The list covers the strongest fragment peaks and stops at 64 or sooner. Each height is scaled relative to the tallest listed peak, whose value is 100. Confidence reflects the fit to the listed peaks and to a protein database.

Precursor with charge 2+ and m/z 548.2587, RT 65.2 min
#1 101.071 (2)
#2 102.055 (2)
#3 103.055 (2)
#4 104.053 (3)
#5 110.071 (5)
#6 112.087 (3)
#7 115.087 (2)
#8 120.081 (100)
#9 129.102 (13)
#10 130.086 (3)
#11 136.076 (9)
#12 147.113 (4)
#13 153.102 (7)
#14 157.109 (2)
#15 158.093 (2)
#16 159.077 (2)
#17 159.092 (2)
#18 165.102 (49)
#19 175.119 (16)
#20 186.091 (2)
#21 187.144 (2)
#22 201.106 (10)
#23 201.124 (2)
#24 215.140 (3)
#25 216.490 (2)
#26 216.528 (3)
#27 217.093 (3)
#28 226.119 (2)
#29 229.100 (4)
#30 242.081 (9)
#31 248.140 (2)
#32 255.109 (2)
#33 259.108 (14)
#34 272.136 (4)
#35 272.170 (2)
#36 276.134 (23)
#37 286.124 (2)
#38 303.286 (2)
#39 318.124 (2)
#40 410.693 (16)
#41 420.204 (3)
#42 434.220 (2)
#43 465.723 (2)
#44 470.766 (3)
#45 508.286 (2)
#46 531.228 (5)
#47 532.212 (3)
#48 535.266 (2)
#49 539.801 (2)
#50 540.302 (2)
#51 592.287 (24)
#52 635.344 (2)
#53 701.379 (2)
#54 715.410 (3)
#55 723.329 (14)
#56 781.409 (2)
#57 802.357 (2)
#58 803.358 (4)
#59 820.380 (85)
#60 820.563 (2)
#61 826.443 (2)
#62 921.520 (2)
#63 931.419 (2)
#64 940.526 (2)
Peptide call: FQPMGTVC(cam)R
Probability: 99%
Calculated monoisotopic mass: 1094.5001 Da
Share of listed intensity explained: 66%
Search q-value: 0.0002
Protein: Disintegrin and metalloproteinase domain-containing protein 22 (ADAM22, Q9P0K1)
Organism: Homo sapiens
Precursor neutral mass: 1094.503 Da
Order not shown by the fragments: F1-Q2, V7-C8
Peak assignments: {"101.07": "imm. Q", "104.05": "imm. M", "112.09": "imm. R-NH3", "120.08": "imm. F", "157.11": "y1-H2O", "158.09": "y1-NH3", "159.08": "int(GT)", "175.12": "y1", "201.11": "int(PM-CO)", "201.12": "int(TV)", "226.12": "int(QP)", "229.10": "int(PM)", "248.14": "a2", "259.11": "b2-NH3", "276.13": "b2", "286.12": "int(PMG)", "318.12": "y2-NH3", "410.69": "y7^2", "434.22": "y3", "535.27": "y4", "592.29": "y5", "723.33": "y6", "803.36": "y7-NH3", "820.38": "y7", "931.42": "y8-NH3"}

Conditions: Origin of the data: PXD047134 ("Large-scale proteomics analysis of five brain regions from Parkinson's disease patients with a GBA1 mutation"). The specimen is from Homo sapiens. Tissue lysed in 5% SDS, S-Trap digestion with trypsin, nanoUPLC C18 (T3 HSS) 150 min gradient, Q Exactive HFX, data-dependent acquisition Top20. Conditions of this sample: material: brain tissue; clinical group: idiopathic Parkinson's disease. Peptides were produced with trypsin as the protease. The method of fragmentation was HCD.